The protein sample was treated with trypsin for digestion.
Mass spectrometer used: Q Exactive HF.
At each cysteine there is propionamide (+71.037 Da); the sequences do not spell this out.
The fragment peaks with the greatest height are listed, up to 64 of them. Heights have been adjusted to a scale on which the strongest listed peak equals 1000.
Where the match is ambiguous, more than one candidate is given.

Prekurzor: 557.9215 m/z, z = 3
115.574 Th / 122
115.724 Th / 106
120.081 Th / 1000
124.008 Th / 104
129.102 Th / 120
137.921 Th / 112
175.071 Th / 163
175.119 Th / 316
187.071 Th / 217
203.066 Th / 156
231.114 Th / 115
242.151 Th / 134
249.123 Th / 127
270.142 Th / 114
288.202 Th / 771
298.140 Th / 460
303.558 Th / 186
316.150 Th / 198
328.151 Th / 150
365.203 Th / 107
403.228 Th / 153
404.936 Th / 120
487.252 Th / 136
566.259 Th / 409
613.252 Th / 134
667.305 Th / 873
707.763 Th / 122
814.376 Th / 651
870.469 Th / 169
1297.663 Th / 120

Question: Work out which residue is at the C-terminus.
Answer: It is arginine (R).

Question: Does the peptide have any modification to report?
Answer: Yes, as follows: dioxidation on M11.

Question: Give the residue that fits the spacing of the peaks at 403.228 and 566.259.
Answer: A residue mass of 163.030, that of methionine (M) with dioxidation, matches the observed gap of 163.031.

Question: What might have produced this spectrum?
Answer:
  DSLLQDGEFTM[+31.9898]DLR: fairly high

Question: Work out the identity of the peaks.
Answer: 175.119 [y1], 288.202 [y2], 403.228 [y3], 566.259 [y4], 667.305 [y5], 814.376 [y6], 203.066 [b2], 316.150 [b3], 298.140 [b3-H2O], 175.071 [a2], 187.071 [GE internal], 231.114 [FT-H2O internal], 242.151 [LQ internal], 249.123 [FT internal], 120.081 [immonium F]

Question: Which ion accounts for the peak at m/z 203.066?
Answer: Ion: b2. m/z: 203.066. Corresponds to the first 2 residues (DS), charge 1+.

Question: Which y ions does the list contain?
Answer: y1, y2, y3, y4, y5 and y6.

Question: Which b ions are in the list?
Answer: b2 and b3.